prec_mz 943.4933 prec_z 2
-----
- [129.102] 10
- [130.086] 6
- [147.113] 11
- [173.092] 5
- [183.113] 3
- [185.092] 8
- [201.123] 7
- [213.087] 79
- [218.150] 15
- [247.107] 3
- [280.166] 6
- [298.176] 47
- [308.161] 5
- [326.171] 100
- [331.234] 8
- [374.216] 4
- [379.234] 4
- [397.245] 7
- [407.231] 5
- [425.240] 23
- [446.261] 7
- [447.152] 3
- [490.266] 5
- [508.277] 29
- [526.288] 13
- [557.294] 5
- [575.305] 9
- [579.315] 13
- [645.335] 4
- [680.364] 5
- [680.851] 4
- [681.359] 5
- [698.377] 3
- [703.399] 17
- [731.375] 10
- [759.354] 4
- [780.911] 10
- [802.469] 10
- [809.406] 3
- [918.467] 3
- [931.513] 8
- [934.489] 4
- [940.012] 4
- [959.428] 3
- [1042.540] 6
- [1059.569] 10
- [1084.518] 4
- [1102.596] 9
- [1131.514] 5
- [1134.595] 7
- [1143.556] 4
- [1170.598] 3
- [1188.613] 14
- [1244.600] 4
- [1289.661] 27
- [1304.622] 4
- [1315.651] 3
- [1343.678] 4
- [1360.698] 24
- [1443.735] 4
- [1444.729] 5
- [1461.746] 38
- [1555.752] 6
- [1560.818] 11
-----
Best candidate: [Delta:H(2)C(2)]-EGIVTATEQEVKEDIAK, fairly confident, 85%
Calculated mass: 1884.9680 Da
Mass error: +2.1 ppm
Share of listed intensity explained: 89%
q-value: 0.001
From protein: Heat shock protein 75 kDa, mitochondrial (TRAP1, Q12931)
Residues: 450-466
Species: Homo sapiens
Ions assigned: y1 147.113 | y2 218.150 | y3 331.234 | y4 446.261 | y5 575.305 | y6 703.399 | y7 802.469 | y8 931.513 | y9 1059.569 | y10 1188.613 | y11 1289.661 | y11++ 645.335 | y12 1360.698 | y12++ 680.851 | y13 1461.746 | y13++ 731.375 | y14 1560.818 | y14++ 780.911 | b2 213.087 | b3 326.171 | b4 425.240 | b5 526.288 | b7 698.377 | b10 1084.518 | b14 1555.752 | y1-H2O 129.102 | y1-NH3 130.086 | y2-NH3 201.123 | y5-H2O 557.294 | y9-NH3 1042.540 | y10-H2O 1170.598 | y12-NH3 1343.678 | y13-H2O 1443.735 | y13-NH3 1444.729 | b3-H2O 308.161 | b4-H2O 407.231 | b5-H2O 508.277 | b6-H2O 579.315 | b7-H2O 680.364 | b8-H2O 809.406 | a2 185.092 | a3 298.176 | a4 397.245 | p-H2O++ 934.489 | internal TA 173.092 | y12++ iso1 681.359

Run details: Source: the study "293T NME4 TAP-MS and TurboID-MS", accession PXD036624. The sample derives from Homo sapiens. Sample conditions: strain: HEK293T; material: cells; treatment: bait: NME4. The peptides come from proteins digested with trypsin. MS instrument: Q Exactive HF | fragmentation: HCD.